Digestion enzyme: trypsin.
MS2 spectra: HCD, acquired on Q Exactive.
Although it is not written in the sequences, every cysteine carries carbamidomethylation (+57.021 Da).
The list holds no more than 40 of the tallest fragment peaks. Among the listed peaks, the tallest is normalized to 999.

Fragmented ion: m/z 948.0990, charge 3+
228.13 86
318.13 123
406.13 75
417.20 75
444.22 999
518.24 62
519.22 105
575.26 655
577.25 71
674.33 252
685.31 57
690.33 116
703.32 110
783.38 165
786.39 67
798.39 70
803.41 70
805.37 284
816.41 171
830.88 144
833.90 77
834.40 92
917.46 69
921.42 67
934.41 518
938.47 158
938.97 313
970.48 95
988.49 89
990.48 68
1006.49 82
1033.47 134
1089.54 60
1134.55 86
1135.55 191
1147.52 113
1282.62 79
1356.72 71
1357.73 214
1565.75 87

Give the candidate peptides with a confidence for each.
  TTDVTGQITAFTADDGTNVEMVMPGDR | high, 99%

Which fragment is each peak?
b3	318.13
b4	417.20
y4	444.22
b5	518.24
b6	575.26
y6	674.33
b7-18	685.31
b7	703.32
b8-18	798.39
y7	805.37
b8	816.41
b9	917.46
y8	934.41
b10-18	970.48
b10	988.49
y9	1033.47
b11	1135.55
y10	1147.52

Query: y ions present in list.
y4, y6, y7, y8, y9 and y10.

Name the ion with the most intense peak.
m/z 444.22: y4, the last 4 residues (PGDR), charge 1+.

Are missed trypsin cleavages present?
No site was missed.